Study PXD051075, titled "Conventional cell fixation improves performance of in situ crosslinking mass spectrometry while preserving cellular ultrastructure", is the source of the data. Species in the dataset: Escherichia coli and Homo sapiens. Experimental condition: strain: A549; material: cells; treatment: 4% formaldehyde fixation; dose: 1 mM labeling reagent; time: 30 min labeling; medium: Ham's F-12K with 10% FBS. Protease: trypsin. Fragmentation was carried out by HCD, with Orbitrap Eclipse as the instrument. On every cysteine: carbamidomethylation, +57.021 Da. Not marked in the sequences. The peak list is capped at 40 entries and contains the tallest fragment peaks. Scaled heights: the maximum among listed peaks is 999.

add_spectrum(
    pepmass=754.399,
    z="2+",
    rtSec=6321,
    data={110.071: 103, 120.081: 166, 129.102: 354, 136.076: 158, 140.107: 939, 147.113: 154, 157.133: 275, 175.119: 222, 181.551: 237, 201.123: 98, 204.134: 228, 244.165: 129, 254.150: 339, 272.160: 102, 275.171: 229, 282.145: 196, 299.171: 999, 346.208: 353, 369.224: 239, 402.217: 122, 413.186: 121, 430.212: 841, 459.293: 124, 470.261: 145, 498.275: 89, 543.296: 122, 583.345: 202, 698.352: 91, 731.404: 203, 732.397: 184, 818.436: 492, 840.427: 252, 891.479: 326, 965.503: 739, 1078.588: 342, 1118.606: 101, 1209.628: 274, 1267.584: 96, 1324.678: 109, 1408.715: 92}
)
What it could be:
  K(+56.03)NMLFSGTNIAAGK, probability 0.90
PTMs: propionylation on K1 | Share of listed intensity explained: 60% | Neutral mass: 1506.783 Da
Assignments: 120.081 [F immonium], 129.102 [y1-H2O+], 147.113 [y1+], 157.133 [a1+], 204.134 [y2+], 275.171 [y3+], 282.145 [b2-NH3+], 299.171 [b2+], 346.208 [y4+], 402.217 [a3+], 413.186 [b3-NH3+], 430.212 [b3+], 459.293 [y5+], 543.296 [b4+], 731.404 [y8+], 818.436 [y9+], 965.503 [y10+], 1078.588 [y11+], 1209.628 [y12+]